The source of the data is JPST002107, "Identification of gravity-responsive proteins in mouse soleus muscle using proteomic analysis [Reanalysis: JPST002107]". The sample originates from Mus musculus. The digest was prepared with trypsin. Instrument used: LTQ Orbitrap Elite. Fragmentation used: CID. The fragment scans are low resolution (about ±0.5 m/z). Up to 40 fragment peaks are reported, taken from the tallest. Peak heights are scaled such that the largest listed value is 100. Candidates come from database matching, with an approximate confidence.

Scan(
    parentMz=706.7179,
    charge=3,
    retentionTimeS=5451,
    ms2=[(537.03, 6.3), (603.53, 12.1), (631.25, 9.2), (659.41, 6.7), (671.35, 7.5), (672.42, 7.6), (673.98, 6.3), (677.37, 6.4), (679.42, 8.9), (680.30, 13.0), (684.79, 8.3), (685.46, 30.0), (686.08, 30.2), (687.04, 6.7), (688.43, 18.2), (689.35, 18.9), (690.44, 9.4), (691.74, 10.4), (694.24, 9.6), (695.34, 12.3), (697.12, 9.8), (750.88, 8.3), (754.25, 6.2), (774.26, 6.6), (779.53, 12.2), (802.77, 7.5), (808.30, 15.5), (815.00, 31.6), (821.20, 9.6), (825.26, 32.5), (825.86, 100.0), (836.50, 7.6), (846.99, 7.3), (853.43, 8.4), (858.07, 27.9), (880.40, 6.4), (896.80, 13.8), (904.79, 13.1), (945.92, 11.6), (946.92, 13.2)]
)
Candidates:
#1 NLVNKEVM[+15.9949]QMLVELAKSR	30%
#2 NLVNKEVMQM[+15.9949]LVELAKSR	30%
#3 something else	40%
Observed mass: 2117.132 Da
Marked peaks (top candidate):
b9^2+: 537.03
y16^3+: 631.25
b6-H2O: 680.30
y6-H2O: 685.46
b7-H2O: 779.53
y15^2+: 896.80
y16^2+: 945.92